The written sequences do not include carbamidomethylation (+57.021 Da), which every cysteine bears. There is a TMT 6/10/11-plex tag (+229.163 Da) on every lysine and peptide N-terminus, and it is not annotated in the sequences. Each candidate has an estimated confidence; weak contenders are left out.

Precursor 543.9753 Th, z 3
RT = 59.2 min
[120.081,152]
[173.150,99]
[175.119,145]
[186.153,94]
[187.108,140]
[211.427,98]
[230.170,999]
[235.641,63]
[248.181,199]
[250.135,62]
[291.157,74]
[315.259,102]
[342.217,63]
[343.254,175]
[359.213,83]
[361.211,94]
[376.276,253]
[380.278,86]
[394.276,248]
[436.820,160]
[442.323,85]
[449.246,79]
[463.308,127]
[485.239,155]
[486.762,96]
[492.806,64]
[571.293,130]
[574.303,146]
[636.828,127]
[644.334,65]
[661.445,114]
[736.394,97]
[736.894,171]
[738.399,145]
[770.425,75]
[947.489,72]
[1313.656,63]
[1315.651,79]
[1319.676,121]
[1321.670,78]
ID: LVSESSDVVSK + a sodium ion in place of a proton (+21.982 Da) (site open) (probable)
Source protein: Keratin, type II cytoskeletal 8 (Krt8, P11679) | Location: 480-490 | Organism: Mus musculus | Precursor neutral mass: 1628.904 Da
Interpreted peaks:
230.170,whole tag
376.276,y1
343.254,b1
463.308,y2
661.445,y4
315.259,a1
486.762,y7^2
442.323,b2
644.334,y10^2

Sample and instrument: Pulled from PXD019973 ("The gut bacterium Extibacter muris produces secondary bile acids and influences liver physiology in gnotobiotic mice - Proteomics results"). The biological source of the sample is Mus musculus. Sample details: material: liver. The proteins had been digested by trypsin. These spectra were measured on Q Exactive HF.